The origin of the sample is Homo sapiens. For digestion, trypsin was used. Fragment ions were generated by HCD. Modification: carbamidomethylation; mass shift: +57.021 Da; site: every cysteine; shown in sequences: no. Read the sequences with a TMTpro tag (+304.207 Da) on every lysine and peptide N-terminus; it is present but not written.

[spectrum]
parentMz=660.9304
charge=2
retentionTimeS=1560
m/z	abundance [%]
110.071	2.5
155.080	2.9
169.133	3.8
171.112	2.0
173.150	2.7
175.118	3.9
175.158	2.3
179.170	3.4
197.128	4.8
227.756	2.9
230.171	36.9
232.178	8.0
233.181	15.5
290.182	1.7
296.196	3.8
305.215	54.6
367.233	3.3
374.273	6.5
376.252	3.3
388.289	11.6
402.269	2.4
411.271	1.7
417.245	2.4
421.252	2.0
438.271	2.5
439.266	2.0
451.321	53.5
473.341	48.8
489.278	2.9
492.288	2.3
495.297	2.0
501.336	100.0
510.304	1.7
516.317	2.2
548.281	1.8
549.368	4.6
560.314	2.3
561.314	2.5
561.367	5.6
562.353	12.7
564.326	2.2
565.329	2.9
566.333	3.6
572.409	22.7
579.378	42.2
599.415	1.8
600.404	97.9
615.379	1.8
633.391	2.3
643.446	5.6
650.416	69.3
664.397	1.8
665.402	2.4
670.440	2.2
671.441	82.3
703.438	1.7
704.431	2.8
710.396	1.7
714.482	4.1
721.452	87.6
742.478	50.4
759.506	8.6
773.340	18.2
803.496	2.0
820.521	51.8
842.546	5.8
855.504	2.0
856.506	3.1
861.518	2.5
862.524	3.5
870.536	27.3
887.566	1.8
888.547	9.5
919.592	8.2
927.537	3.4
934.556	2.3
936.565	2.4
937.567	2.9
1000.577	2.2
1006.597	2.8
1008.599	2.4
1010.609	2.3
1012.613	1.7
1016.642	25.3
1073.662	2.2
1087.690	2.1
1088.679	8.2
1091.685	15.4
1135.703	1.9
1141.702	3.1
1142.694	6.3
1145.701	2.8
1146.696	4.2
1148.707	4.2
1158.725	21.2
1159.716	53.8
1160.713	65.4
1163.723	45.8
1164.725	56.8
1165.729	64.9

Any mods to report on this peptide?
The answer is no.

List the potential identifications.
PVVAAQK
Probability correct: 99%

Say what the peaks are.
501.336 = b2+, 600.404 = b3+, 721.452 = y4+, 671.441 = b4+, 650.416 = y3+, 305.215 = whole tag, 451.321 = y1+, 820.521 = y5+, 742.478 = b5+, 473.341 = a2+, 579.378 = y2+, 870.536 = b6+, 572.409 = a3+, 562.353 = y2-NH3+, 919.592 = y6+, 374.273 = a1+, 842.546 = a6+, 561.367 = y2-H2O+, 643.446 = a4+, 714.482 = a5+, 704.431 = y4-NH3+, 402.269 = b1+, 633.391 = y3-NH3+, 171.112 = VA internal, 803.496 = y5-NH3+, 703.438 = y4-H2O+

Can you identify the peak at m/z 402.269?
m/z 402.269 represents b1+, namely the first residue (P), charge 1+.

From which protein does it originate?
Zinc finger CCCH domain-containing protein 15 (ZC3H15, Q8WU90), residues 87 to 93.

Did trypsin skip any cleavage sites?
No.